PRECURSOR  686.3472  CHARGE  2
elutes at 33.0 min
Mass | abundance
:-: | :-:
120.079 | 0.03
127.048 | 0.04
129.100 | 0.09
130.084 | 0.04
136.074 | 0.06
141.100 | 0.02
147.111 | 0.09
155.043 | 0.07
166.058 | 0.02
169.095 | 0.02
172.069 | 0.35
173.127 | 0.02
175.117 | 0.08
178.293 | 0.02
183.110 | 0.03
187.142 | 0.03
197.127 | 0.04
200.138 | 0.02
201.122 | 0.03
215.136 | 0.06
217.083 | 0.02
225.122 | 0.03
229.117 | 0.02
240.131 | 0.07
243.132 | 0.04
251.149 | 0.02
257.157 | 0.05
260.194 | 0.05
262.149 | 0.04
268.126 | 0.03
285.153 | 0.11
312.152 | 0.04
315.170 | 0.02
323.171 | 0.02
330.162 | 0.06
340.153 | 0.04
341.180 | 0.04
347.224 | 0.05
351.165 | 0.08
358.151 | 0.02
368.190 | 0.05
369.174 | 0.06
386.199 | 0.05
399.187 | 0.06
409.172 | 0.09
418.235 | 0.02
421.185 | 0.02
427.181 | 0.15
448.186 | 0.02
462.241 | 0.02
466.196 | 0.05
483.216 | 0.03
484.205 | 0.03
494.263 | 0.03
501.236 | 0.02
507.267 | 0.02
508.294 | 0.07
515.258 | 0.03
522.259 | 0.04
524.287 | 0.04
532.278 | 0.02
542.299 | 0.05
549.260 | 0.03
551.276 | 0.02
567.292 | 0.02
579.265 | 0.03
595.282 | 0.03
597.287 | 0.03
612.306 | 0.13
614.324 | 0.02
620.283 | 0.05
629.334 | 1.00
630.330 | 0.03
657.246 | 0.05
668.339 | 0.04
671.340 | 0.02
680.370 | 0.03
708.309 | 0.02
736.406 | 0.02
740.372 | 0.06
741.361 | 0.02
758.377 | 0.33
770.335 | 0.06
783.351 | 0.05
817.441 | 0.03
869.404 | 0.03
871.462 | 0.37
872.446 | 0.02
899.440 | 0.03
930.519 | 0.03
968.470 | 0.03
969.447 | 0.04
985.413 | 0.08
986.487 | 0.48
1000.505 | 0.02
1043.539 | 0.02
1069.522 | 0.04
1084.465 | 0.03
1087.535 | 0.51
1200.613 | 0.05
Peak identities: 262.149 y2 | 418.235 y4 | 532.278 y5 | 629.334 y6 | 315.170 y6 2+ | 758.377 y7 | 871.462 y8 | 986.487 y9 | 1087.535 y10 | 1200.613 y11 | 172.069 b2 | 285.153 b3 | 386.199 b4 | 501.236 b5 | 614.324 b6 | 515.258 y5-NH3 | 612.306 y6-NH3 | 740.372 y7-H2O | 741.361 y7-NH3 | 968.470 y9-H2O | 969.447 y9-NH3 | 1069.522 y10-H2O | 155.043 b2-NH3 | 268.126 b3-NH3 | 368.190 b4-H2O | 369.174 b4-NH3 | 483.216 b5-H2O | 484.205 b5-NH3 | 597.287 b6-NH3 | 257.157 a3 | 187.142 internal LT-CO | 197.127 internal LT-H2O | 201.122 internal DL-CO | 215.136 internal LT | 217.083 internal TD | 225.122 internal LE-H2O | 229.117 internal DL | 243.132 internal LE | 312.152 internal LTD-H2O | 330.162 internal LTD | 524.287 internal PNGVR
Sequence: GNLTDLEPNGVRS - 99%
Modified residues: none
Share of listed intensity explained: 65%
Bonds covered: 9 of 12
From protein: 4-hydroxyphenylpyruvate dioxygenase (Hpd, P49429)
Observed mass: 1370.680 Da
Peptide ends: one end was not made by the enzyme
Order not shown by the fragments: G1-N2, G10-V11, R12-S13

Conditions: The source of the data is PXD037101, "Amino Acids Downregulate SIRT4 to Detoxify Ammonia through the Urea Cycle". organism=Mus musculus. The sample: material: liver; extract: carbamyl-lysine peptide immunoenrichment. Peptides were produced with trypsin as the protease. For these measurements the instrument was Orbitrap Fusion Lumos and fragmentation was done by HCD.